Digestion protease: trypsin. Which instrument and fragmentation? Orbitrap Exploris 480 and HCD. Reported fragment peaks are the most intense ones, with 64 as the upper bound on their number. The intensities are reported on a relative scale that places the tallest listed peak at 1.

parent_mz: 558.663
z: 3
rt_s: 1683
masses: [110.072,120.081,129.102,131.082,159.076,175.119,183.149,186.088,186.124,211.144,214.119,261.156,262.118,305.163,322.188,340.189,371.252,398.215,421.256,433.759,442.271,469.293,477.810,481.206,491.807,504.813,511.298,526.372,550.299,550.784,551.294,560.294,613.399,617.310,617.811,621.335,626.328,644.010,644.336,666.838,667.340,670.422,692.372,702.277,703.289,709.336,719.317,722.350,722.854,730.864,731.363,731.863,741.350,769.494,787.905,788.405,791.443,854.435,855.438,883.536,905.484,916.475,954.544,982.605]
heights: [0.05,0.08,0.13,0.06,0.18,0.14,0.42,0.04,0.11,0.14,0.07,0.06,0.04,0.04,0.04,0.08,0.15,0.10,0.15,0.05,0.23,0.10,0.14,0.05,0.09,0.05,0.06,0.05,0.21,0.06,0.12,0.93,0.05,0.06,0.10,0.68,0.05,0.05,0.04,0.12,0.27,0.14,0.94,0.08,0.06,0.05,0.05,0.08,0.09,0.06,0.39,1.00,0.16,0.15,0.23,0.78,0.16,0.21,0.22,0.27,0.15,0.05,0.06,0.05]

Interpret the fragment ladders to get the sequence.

Charge 3+ and m/z 558.663 put the neutral mass of the precursor at 1672.967 Da.

Here is the y series, read from the C-terminus and starting from water plus a proton (19.018):
y1 175.119: +156.101 = R
y2 322.188: +147.069 = F
y3 421.256: +99.068 = V
y4 550.299: +129.043 = E
y5 621.335: +71.036 = A
y6 692.372: +71.037 = A
y7 791.443: +99.071 = V
y8 905.484: +114.041 = N
Remainder from the last y ion to MH+: 768.49 = an unresolved gap

From the N-terminus, the b series, with one proton (1.007) as its origin:
b 526.372: +525.365 = an unresolved gap
b 613.399: +87.027 = S
b 670.422: +57.023 = G
b 769.494: +99.072 = V
b 883.536: +114.042 = N
b 982.605: +99.069 = V

Combined: <525.365>SGVNVAAEVFR. These steps give only the mass of each gap.

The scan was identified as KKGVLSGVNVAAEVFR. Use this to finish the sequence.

- KKGVL: calculated 525.364, observed 525.365
Whole peptide: calculated 1672.962 Da, measured 1672.967.

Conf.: very high
Identified fragments: 692.372 -> y6, 621.335 -> y5, 883.536 -> b9, 442.271 -> b9++, 550.299 -> y4, 791.443 -> y7, 769.494 -> b8, 421.256 -> y3, 905.484 -> y8, 670.422 -> b7, 175.119 -> y1, 129.102 -> b2++, 491.807 -> b10++, 120.081 -> F immonium, 526.372 -> b5, 433.759 -> b9-NH3++, 982.605 -> b10, 613.399 -> b6, 305.163 -> y2-NH3, 322.188 -> y2
Probable second peptide in the scan: TGANFNNVLDDIHNK [z=3] - 159.076 -> b2, 261.156 -> y2, 398.215 -> y3, 511.298 -> y4, 626.328 -> y5, 741.350 -> y6, 854.435 -> y7